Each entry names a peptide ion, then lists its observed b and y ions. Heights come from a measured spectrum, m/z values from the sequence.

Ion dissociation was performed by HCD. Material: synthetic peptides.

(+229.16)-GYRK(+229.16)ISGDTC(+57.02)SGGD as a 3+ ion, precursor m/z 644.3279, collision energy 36
134.0448 52 (y1); 191.0663 53 (y2)
248.0877 17 (y3); 335.1198 16 (y4)
582.3687 5 (b6++); 596.1981 7 (y6)
668.3929 100 (b8++); 718.9167 16 (b9++)
798.9321 33 (b10++); 842.4481 17 (b11++)
870.9588 31 (b12++); 899.4695 14 (b13++)

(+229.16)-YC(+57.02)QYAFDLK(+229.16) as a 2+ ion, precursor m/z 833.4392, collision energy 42
376.2757 67 (y1); 393.2336 77 (b1)
489.3598 100 (y2); 553.2642 63 (b2)
604.3867 19 (y3); 681.3228 77 (b3)
751.4551 18 (y4); 822.4922 15 (y5)
844.3861 53 (b4); 915.4232 32 (b5)
985.5556 7 (y6); 1062.4916 6 (b6)
1177.5186 31 (b7)

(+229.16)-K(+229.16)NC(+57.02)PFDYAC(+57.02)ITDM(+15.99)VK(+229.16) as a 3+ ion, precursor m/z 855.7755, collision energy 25
376.2757 31 (y1); 419.7307 4 (y5++)
431.2545 6 (b3++); 475.3441 12 (y2)
553.3151 9 (b5++); 556.2881 9 (y7++)
610.8286 100 (b6++); 622.3796 16 (y3)
692.3602 24 (b7++); 727.8788 38 (b8++)
737.4065 18 (y4); 807.8941 53 (b9++)
838.4542 50 (y5); 864.4361 57 (b10++)
914.9600 24 (b11++); 951.5382 11 (y6)
972.4734 40 (b12++); 1045.9911 14 (b13++)
1095.5254 17 (b14++); 1111.5688 16 (y7)
1182.6060 10 (y8); 1220.6498 7 (b6)
1345.6693 22 (y9); 1454.7502 5 (b8)

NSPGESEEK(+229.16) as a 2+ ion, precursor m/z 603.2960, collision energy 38
202.0822 13 (b2); 376.2757 41 (y1)
502.7585 100 (y7++); 505.3183 43 (y2)
546.2745 6 (y8++); 634.3609 25 (y3)
721.3929 68 (y4); 850.4355 18 (y5)
907.4570 55 (y6); 1004.5098 27 (y7)

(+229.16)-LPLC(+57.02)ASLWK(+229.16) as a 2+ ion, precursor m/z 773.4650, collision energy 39
343.2543 100 (b1); 376.2757 39 (y1)
440.3070 6 (b2); 553.3911 7 (b3)
562.3550 37 (y2); 602.3415 3 (y8++)
675.4391 11 (y3); 713.4218 5 (b4)
762.4711 15 (y4); 784.4589 5 (b5)
833.5082 9 (y5); 871.4909 6 (b6)
984.5750 4 (b7); 993.5389 8 (y6)
1106.6229 2 (y7); 1170.6543 2 (b8)
1203.6758 23 (y8)

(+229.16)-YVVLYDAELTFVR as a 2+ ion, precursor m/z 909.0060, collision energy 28
175.1190 45 (y1); 274.1874 6 (y2)
393.2336 100 (b1); 421.2558 10 (y3)
492.3019 91 (b2); 522.3035 7 (y4)
591.3704 84 (b3); 635.3875 30 (y5)
704.4544 57 (b4); 764.4301 9 (y6)
835.4672 88 (y7); 867.5178 22 (b5)
950.4942 15 (y8); 982.5447 48 (b6)
1053.5818 7 (b7); 1113.5575 15 (y9)
1182.6244 9 (b8); 1226.6416 17 (y10)
1325.7100 18 (y11)

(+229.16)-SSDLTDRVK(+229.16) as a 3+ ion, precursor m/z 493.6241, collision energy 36
316.2263 47 (y3++); 317.2022 3 (b1)
373.7397 3 (y4++); 376.2757 48 (y1)
404.2343 4 (b2); 475.3441 30 (y2)
480.8056 66 (y6++); 502.7641 20 (b7++)
519.2612 100 (b3); 538.3191 4 (y7++)
581.8351 6 (y8++); 632.3453 29 (b4)
733.3929 12 (b5); 848.4199 33 (b6)

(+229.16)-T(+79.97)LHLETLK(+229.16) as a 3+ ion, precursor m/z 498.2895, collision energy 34
245.1835 2 (y2++); 295.7074 1 (y3++)
331.1672 100 (b3++); 376.2757 58 (y1)
387.7093 15 (b4++); 411.1842 11 (b1)
452.2306 29 (b5++); 485.3002 5 (y6++)
489.3598 41 (y2); 502.7544 7 (b6++)
524.2683 7 (b2); 541.8422 2 (y7++)
590.4075 76 (y3); 661.3272 25 (b3)
719.4501 54 (y4); 774.4113 1 (b4)
832.5341 17 (y5)

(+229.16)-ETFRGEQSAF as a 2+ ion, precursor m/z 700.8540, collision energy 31
166.0863 33 (y1); 237.1234 17 (y2)
359.2128 21 (b1); 410.7294 5 (b5++)
452.2140 4 (y4); 460.2605 12 (b2)
475.2507 49 (b6++); 539.2800 26 (b7++)
582.7960 69 (b8++); 607.3289 22 (b3)
618.3145 100 (b9++); 763.4300 8 (b4)
794.3792 8 (y7); 941.4476 14 (y8)
949.4941 12 (b6); 1042.4952 57 (y9)
1077.5526 9 (b7); 1164.5847 9 (b8)
1235.6218 6 (b9)

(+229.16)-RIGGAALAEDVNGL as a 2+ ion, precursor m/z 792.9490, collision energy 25
189.1234 3 (y2); 303.1663 10 (y3)
386.2713 3 (b1); 402.2347 1 (y4)
434.7820 3 (b7++); 470.3005 4 (b8++)
499.3554 1 (b2); 534.8218 12 (b9++)
592.3353 100 (b10++); 641.8694 37 (b11++)
646.3043 1 (y6); 684.4354 1 (b5)
698.8909 56 (b12++); 717.3414 2 (y7)
727.4017 38 (b13++); 755.4725 3 (b6)
830.4254 1 (y8); 868.5566 6 (b7)
939.5937 4 (b8); 1068.6364 4 (b9)
1183.6632 10 (b10); 1282.7317 9 (b11)

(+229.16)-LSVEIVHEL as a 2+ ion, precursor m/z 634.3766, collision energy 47
132.1019 3 (y1); 343.2543 19 (b1)
398.2034 5 (y3); 430.2863 30 (b2)
529.3547 26 (b3); 658.3973 100 (b4)
771.4814 20 (b5); 870.5498 3 (b6)